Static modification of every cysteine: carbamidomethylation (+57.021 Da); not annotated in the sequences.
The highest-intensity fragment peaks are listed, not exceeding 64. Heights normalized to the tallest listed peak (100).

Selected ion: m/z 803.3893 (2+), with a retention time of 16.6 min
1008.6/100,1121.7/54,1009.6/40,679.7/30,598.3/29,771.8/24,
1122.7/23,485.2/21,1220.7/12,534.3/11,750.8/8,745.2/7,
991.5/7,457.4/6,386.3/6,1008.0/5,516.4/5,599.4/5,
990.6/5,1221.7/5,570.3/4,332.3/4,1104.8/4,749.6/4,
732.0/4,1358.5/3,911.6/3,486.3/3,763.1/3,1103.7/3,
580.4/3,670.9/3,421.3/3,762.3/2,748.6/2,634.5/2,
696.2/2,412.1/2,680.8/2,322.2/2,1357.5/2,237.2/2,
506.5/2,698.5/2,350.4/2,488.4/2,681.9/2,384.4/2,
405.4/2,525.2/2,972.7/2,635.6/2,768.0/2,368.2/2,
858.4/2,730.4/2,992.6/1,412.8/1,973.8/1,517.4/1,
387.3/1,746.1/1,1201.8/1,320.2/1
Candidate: TM(ox)HVLPYNTQGNSK
Confidence: 0.99
Modified residues: oxidation on M2; Elemental formula: C68H108N20O23S; Calculated monoisotopic mass: 1604.7617 Da; Mass error: +1.5 ppm; Stretches of unproven order: T1-M2, T9-K14
Fragment ions: 386.3 (b3), 457.4 (a4), 485.2 (b4), 486.3 (b4 isotope), 516.4 (y5-NH3), 517.4 (y5-NH3 isotope), 570.3 (a5), 580.4 (b5-H2O), 598.3 (b5), 599.4 (b5 isotope), 634.5 (y6), 679.7 (y12++), 748.6 (y7), 911.6 (y8), 990.6 (y9-H2O), 991.5 (y9-NH3), 992.6 (y9-NH3 isotope), 1008.6 (y9), 1009.6 (y9 isotope), 1103.7 (y10-H2O), 1121.7 (y10), 1122.7 (y10 isotope), 1220.7 (y11), 1221.7 (y11 isotope)

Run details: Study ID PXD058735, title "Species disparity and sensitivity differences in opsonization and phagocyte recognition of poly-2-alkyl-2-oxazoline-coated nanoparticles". The protease used was trypsin. The spectra come from LTQ Orbitrap, and fragmentation was by CID. Fragment m/z values are accurate only to about 0.5.